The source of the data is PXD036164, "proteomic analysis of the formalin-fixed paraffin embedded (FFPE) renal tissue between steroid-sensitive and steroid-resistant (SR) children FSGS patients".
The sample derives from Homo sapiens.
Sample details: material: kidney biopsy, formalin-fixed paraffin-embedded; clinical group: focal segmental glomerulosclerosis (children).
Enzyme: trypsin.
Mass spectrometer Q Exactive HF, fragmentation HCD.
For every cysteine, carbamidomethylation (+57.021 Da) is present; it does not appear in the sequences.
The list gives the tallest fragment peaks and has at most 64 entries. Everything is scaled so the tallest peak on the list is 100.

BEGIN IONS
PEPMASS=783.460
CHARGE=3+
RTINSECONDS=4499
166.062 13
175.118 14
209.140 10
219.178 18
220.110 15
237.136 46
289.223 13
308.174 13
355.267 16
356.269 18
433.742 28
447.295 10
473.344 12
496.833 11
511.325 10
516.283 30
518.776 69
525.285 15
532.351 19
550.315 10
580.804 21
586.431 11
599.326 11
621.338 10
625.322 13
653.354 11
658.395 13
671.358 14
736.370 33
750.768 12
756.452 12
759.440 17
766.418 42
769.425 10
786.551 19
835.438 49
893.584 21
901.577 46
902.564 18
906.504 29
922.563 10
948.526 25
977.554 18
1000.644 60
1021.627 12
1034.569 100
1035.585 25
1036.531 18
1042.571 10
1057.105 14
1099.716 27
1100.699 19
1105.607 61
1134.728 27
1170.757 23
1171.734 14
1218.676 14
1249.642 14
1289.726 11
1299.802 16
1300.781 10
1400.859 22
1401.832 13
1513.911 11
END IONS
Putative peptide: VHAELADVLTEAVVDSILAIK(+14.02)K (0.80) or VHAELADVLTEAVVDSILAIKK(+14.02) (0.10)
Too few site-determining ions to place the modification firmly.
Taxon: Homo sapiens; Precursor neutral mass: 2347.358 Da
Labelled peaks under the best match: a2 (209.140), b2 (237.136), y2 (289.223), b3 (308.174), y4 (473.344), b10-H2O^2 (516.283), b10^2 (525.285), b11-H2O^2 (580.804), y5 (586.431), b6 (621.338), b12^2 (625.322), b7 (736.370), y7 (786.551), b8 (835.438), y8 (901.577), b9 (948.526), y9 (1000.644), y10 (1099.716), y11 (1170.757), b12 (1249.642), y12 (1299.802), y13 (1400.859), y14 (1513.911)